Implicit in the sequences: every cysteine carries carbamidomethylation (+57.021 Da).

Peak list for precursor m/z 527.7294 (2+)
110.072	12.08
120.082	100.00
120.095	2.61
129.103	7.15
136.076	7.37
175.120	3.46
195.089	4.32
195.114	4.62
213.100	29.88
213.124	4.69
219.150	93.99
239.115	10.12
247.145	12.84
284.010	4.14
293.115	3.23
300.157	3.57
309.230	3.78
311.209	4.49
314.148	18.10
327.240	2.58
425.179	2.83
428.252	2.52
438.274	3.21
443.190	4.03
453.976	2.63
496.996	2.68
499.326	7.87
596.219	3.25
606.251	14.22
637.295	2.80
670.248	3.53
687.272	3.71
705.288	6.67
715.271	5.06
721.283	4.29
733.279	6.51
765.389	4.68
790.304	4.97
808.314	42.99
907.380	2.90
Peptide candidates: {"FVSDYETHG": "99%"}
Mods: none
Chemical formula: C47H63N11O17
Calculated mass: 1053.4403 Da
Mass error: +3.7 ppm
Share of listed intensity explained: 79%
Bond coverage: 7 of 8
Protein: Neuropilin-1 (NRP1, O14786)
Position in protein: 123-131
Taxon: Homo sapiens
Observed mass: 1053.444 Da
What each peak is:
* 213.100 = y2
* 314.148 = y3
* 443.190 = y4
* 606.251 = y5
* 721.283 = y6
* 808.314 = y7
* 907.380 = y8
* 247.145 = b2
* 195.089 = y2-18
* 425.179 = y4-18
* 790.304 = y7-18
* 219.150 = a2
* 239.115 = internal TH
* 293.115 = internal YE
* 110.072 = imm H
* 120.082 = imm F
* 136.076 = imm Y

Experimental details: The sample material stems from Homo sapiens. Ion dissociation was performed by HCD.